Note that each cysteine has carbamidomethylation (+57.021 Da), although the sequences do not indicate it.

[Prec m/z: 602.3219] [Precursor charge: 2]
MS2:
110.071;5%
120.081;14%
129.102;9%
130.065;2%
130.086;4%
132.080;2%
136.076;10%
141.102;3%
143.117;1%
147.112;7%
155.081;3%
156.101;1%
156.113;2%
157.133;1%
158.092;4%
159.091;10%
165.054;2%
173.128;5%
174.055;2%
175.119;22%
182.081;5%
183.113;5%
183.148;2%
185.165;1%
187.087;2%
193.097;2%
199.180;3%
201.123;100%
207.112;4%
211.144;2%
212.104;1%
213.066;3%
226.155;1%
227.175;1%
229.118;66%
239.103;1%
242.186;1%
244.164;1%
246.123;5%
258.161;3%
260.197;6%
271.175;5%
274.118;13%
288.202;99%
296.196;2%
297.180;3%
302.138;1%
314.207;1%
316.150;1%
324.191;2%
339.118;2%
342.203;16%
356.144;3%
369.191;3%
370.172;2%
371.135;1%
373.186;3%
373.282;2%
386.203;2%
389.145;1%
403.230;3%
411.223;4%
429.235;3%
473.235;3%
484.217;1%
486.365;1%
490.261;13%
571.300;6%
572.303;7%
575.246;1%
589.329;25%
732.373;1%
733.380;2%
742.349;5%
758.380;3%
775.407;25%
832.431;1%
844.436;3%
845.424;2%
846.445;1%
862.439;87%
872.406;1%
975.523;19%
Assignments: 175.119 [y1 +R], 288.202 [y2 +I], 403.230 [y3 +D], 490.261 [y4 +S], 589.329 [y5 +V], 775.407 [y6 +W], 862.439 [y7 +S], 975.523 [y8 +I], 229.118 [b2 +DL], 342.203 [b3 +I], 429.235 [b4 +S], 158.092 [y1-NH3], 271.175 [y2-NH3], 386.203 [y3-NH3], 473.235 [y4-NH3], 572.303 [y5-NH3], 758.380 [y6-NH3], 844.436 [y7-H2O], 324.191 [b3-H2O], 411.223 [b4-H2O], 201.123 [a2], 314.207 [a3], 199.180 [internal LI-CO], 227.175 [internal LI], 246.123 [internal SW-CO], 274.118 [internal SW], 316.150 [internal SDI], 373.186 [internal SWV], 159.091 [imm W]
Leading candidate: DLISWVSDIR
Chance of being right: 99%
Modifications: none; Elemental formula: C54H86N14O17; Monoisotopic mass: 1202.6295 Da; Precursor error: -0.2 ppm; Matched intensity: 78%; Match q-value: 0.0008; Neutral mass: 1202.629 Da; Residues the ladder does not order: D1-L2

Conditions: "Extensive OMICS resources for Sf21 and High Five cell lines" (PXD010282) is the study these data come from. The study's record names Spodoptera frugiperda and Trichoplusia ni. Sample conditions: strain: Sf21; material: cells; extract: tryptic peptides, high pH reversed-phase prefractionated; method: MaxQuant Andromeda peak list, HCD FTMS. For digestion, trypsin was used. Processing: isotope clusters collapsed and converted to charge 1; other peaks left as measured.